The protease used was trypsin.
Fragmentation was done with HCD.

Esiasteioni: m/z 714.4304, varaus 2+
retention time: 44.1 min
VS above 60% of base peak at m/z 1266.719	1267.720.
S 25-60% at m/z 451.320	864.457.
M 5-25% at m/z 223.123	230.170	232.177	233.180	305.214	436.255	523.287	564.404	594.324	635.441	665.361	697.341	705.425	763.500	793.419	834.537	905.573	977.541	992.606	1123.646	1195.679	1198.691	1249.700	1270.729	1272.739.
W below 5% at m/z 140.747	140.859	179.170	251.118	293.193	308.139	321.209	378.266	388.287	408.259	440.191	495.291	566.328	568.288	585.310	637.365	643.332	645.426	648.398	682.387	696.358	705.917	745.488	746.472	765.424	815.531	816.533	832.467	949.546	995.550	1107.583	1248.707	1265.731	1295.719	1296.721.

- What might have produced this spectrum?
  * (tmtpro)-MSAAQALK(tmtpro) | 99%

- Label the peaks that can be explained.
  864.457 (b(6)), 451.320 (y(1)), 977.541 (b(7)), 793.419 (b(5)), 635.441 (y(3)), 436.255 (b(1)), 992.606 (y(7)), 594.324 (b(3)), 665.361 (b(4)), 834.537 (y(5)), 564.404 (y(2)), 523.287 (b(2)), 763.500 (y(4)), 705.425 (parent-H2O 2+), 905.573 (y(6)), 305.214 (tag ion), 408.259 (a(1)), 705.917 (parent-NH3 2+), 765.424 (a(5)), 746.472 (y(4)-NH3), 745.488 (y(4)-H2O), 566.328 (a(3)), 949.546 (a(7)), 495.291 (a(2)), 637.365 (a(4))

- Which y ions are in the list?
  y1, y2, y3, y4, y5, y6 and y7.

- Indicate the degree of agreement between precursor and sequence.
  The calculated m/z equals 714.4304; accordingly, the error equals 0.0 ppm.

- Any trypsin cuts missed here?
  No site was missed.

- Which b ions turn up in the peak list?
  b1, b2, b3, b4, b5, b6 and b7.